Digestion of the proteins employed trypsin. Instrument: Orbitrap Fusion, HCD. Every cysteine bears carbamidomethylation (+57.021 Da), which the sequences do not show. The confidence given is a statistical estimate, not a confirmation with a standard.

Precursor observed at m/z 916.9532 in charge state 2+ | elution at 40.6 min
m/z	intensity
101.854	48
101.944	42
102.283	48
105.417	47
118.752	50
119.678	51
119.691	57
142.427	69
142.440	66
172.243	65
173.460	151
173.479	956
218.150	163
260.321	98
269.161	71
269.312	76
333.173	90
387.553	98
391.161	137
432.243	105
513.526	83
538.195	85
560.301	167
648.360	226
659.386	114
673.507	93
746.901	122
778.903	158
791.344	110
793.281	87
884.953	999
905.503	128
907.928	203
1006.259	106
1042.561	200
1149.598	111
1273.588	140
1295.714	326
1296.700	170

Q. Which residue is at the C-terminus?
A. K (lysine).

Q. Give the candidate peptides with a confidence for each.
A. FENM(+15.99)PGVHFVVGAVDAK
Est. probability: 0.99

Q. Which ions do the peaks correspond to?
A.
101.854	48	none
101.944	42	none
102.283	48	none
105.417	47	none
118.752	50	none
119.678	51	none
119.691	57	none
142.427	69	none
142.440	66	none
172.243	65	none
173.460	151	none
173.479	956	none
218.150	163	y2
260.321	98	none
269.161	71	none
269.312	76	none
333.173	90	y3
387.553	98	none
391.161	137	b3
432.243	105	y4
513.526	83	none
538.195	85	b4
560.301	167	y6
648.360	226	y13^2+
659.386	114	none
673.507	93	none
746.901	122	y15-CH4SO^2+
778.903	158	y15^2+
791.344	110	b7
793.281	87	none
884.953	999	precursor-CH4SO^2+
905.503	128	y9
907.928	203	none
1006.259	106	none
1042.561	200	y10
1149.598	111	none
1273.588	140	b11
1295.714	326	y13
1296.700	170	none

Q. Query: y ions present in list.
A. y2, y3, y4, y6, y9, y10, y13 and y15.

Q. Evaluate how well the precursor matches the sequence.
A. m/z calculated: 916.9536. Resulting error: -0.5 ppm.

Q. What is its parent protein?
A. uracil phosphoribosyltransferase (urg2, B6K7J5), residues 153 to 169.